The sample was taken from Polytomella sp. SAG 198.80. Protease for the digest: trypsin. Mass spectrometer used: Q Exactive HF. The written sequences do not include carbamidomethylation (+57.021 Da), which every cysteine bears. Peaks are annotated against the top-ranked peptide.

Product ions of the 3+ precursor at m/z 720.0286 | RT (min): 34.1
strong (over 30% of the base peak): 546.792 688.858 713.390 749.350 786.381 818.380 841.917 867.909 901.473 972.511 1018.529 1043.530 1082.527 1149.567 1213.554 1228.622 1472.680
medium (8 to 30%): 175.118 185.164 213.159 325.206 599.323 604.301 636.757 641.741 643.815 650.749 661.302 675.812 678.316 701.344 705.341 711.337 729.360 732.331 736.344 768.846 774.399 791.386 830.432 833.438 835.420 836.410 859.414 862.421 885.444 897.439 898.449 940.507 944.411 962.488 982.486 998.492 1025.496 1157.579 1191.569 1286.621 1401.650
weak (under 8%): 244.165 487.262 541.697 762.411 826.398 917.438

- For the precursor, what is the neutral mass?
  (m/z − 1.00728) × 3 = 2157.064 Da.

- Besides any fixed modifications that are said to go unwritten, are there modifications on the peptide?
  Yes, list oxidation on M16.

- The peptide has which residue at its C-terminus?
  Residue: arginine (R).

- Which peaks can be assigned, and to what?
  175.118 [y(1) +R]; 826.398 [y(6)]; 897.439 [y(7) +A]; 1025.496 [y(9) +GA]; 1082.527 [y(10) +G]; 1213.554 [y(11) +M]; 675.812 [y(12)^2 +H]; 768.846 [y(14)^2 +AD]; 818.380 [y(15)^2 +V]; 867.909 [y(16)^2 +V]; 917.438 [y(17)^2 +V]; 762.411 [y(6)-64]; 833.438 [y(7)-64]; 1149.567 [y(11)-64]; 1286.621 [y(12)-64]; 643.815 [y(12)-64^2]; 1401.650 [y(13)-64]; 1472.680 [y(14)-64]; 786.381 [y(15)-64^2]; 859.414 [y(16)-17^2]; 885.444 [y(17)-64^2]

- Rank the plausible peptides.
  1. VAGPVVVADHMGGAAM(ox)YELVR (0.99)

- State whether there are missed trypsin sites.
  None present.

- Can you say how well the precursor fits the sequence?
  The theoretical value, m/z 720.0310, yields a relative error of -3.3 ppm.